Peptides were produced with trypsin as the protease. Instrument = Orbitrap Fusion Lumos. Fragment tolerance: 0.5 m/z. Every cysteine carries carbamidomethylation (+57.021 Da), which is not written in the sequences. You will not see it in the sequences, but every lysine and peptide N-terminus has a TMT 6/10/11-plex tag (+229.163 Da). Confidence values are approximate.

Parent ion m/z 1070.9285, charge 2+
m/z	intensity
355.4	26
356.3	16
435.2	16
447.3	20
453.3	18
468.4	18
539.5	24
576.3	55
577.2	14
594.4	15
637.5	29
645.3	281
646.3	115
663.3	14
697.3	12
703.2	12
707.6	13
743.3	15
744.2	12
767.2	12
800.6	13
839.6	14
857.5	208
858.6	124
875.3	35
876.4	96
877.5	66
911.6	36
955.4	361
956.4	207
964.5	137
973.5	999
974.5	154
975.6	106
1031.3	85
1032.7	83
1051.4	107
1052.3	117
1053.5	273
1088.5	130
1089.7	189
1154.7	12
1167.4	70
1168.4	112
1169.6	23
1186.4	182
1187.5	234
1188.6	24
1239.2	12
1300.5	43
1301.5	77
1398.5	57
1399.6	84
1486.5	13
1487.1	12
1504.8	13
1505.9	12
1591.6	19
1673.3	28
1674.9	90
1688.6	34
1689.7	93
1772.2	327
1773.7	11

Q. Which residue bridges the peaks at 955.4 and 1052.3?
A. The gap is 96.9, which matches proline (P), residue mass 97.1.

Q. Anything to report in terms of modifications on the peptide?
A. Reportable modification: yes; phosphorylation on S4 and phosphorylation on T14.

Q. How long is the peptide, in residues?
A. Length: 16 residues.

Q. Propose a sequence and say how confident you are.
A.
1. GCES(ph)PDPDSSYALT(ph)PR, 99%

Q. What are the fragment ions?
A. b6 = 955.4 | b4-98 = 645.3 | b6-98 = 857.5 | b6 isotope = 956.4 | y9 = 1089.7 | y10 = 1186.4 | y10-98 = 1088.5 | b6-98 isotope = 858.6 | b7 = 1052.3 | b4-98 isotope = 646.3 | y8-98 = 876.4 | y11 = 1301.5 | b8 = 1167.4 | y8-98 isotope = 877.5 | y12 = 1398.5 | b3 = 576.3 | y12-98 = 1300.5 | b13 = 1688.6 | y5 = 637.5 | y3-98 = 355.4 | y5-98 = 539.5 | y3 = 453.3 | y4-98 = 468.4 | b3 isotope = 577.2

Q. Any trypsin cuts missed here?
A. No missed cleavages.

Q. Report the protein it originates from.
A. Isoform 5 of Myocyte-specific enhancer factor 2C (MEF2C, Q06413-5), residues 115 to 130.